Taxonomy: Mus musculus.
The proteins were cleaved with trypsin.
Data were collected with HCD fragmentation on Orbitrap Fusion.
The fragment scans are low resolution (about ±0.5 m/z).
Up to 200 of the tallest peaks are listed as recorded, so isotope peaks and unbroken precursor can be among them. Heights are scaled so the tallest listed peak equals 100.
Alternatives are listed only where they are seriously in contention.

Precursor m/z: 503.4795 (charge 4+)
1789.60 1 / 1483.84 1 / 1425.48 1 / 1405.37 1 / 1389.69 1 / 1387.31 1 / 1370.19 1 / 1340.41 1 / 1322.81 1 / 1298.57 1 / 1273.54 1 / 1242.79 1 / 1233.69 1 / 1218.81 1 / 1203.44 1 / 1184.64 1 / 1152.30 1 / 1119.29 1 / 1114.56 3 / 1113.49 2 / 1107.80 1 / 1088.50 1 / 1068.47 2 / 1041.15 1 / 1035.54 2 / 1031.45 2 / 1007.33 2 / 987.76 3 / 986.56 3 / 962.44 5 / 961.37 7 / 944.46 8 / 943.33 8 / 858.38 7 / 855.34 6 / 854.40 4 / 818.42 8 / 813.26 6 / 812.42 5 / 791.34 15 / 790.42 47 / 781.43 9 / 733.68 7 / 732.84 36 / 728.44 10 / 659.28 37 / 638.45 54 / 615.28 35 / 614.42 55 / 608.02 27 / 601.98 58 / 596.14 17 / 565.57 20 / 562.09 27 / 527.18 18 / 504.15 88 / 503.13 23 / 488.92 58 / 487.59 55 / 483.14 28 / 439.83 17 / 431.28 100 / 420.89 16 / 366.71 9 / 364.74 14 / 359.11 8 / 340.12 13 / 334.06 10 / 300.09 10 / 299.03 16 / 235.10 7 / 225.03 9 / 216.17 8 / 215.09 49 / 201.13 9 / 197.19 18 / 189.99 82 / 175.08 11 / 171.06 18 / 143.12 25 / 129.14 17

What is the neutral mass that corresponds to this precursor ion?
Neutral mass: 2009.889 Da; formula: (m/z − 1.00728) × 4.

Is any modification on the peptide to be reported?
Yes. Modification(s): acetylation on the N-terminus and oxidation on M1.

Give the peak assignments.
175.08: y1
366.71: y6^2+
431.28: y7^2+
488.92: y8^2+
562.09: y9^2+
420.89: y10^3+
659.28: y11^2+
732.84: y12^2+
790.42: y13^2+
608.02: y15^3+
189.99: b1
483.14: y12-H2O^3+
781.43: y13-H2O^2+

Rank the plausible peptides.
{"(+42.01)-M(+15.99)ELDFGHFDERDKASR": "high"}

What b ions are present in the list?
b1.

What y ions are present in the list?
y1, y6, y7, y8, y9, y10, y11, y12, y13 and y15.

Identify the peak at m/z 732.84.
m/z 732.84 is identified as y12^2+, representing the last 12 residues (FGHFDERDKASR), charge 2+.